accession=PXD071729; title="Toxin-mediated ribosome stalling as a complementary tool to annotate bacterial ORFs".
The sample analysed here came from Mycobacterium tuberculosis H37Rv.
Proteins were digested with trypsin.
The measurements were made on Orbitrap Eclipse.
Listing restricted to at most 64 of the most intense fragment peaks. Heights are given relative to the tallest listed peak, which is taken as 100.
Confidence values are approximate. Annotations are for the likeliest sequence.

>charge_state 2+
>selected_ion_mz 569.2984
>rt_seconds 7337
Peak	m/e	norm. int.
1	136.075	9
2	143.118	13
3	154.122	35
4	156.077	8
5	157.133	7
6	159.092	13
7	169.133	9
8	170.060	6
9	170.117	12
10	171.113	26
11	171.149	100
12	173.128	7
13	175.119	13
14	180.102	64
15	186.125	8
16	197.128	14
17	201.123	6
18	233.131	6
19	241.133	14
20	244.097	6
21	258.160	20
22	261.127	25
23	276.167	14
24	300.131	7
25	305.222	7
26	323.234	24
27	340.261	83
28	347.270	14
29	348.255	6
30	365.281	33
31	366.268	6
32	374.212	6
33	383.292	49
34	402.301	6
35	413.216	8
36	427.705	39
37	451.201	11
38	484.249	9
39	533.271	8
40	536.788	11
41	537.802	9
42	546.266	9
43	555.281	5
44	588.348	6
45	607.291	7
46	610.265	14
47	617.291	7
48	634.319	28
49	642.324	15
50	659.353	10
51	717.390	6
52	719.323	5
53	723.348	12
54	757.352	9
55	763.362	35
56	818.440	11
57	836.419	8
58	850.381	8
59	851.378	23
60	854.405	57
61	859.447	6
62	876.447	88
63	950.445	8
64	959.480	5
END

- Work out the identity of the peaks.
  y1 (156.08); y3 (300.13); y4 (413.22); y6 (642.32); y7 (757.35); y8 (854.41); y8^2 (427.71); y9^2 (484.25); b2 (171.11); a2 (143.12)

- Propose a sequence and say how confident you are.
  VALPDTQLGSH
Confidence: 99%
Other candidates: none
Likely co-fragmented peptide: LM[Oxidation]LETQETR (2+), giving y1 (175.12); b2 (261.13); y2 (276.17); b3 (374.21); y4 (533.27); y5 (634.32); y6 (763.36); y7 (876.45)